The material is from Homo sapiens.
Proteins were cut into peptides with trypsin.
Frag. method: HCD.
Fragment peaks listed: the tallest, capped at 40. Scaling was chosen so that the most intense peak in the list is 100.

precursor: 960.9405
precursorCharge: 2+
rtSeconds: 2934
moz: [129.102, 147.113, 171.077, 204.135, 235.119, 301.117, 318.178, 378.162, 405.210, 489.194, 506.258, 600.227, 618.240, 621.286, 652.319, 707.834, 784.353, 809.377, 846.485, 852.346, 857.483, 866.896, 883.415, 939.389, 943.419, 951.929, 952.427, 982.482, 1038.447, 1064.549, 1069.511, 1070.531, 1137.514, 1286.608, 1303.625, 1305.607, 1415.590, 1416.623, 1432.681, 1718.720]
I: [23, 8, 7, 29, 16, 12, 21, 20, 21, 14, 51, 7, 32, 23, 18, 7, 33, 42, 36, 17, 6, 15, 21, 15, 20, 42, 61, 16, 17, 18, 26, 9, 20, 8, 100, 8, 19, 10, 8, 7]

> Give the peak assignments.
147.113 [y1 +K]; 204.135 [y2 +G]; 318.178 [y3 +N]; 405.210 [y4 +S]; 506.258 [y5 +T]; 621.286 [y6 +D]; 784.353 [y7 +Y]; 883.415 [y8 +V]; 982.482 [y9 +V]; 1069.511 [y10 +S]; 1303.625 [y12 +PH]; 652.319 [y12^2]; 1432.681 [y13 +E]; 809.377 [y15^2 +GQ]; 866.896 [y16^2 +D]; 489.194 [b5]; 618.240 [b6 +E]; 852.346 [b8 +PH]; 939.389 [b9 +S]; 1038.447 [b10 +V]; 1137.514 [b11 +V]; 1415.590 [b13 +YD]; 129.102 [y1-H2O]; 1286.608 [y12-NH3]; 707.834 [y13-H2O^2]; 171.077 [b2-H2O]; 600.227 [b6-H2O]; 951.929 [precursor-H2O^2]; 952.427 [precursor-NH3^2]; 235.119 [internal-PH]; 301.117 [internal-DGQ]

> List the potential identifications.
STDGQEPHSVVYDTSNGK
Confidence in the match: very high

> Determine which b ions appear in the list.
b5, b6, b8, b9, b10, b11 and b13.

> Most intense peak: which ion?
The signal at m/z 1303.625 corresponds to y12, namely the last 12 residues (PHSVVYDTSNGK), charge 1+.

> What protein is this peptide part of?
Cordon-bleu protein-like 1 (COBLL1, Q53SF7), residues 483 to 500.

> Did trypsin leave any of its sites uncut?
No.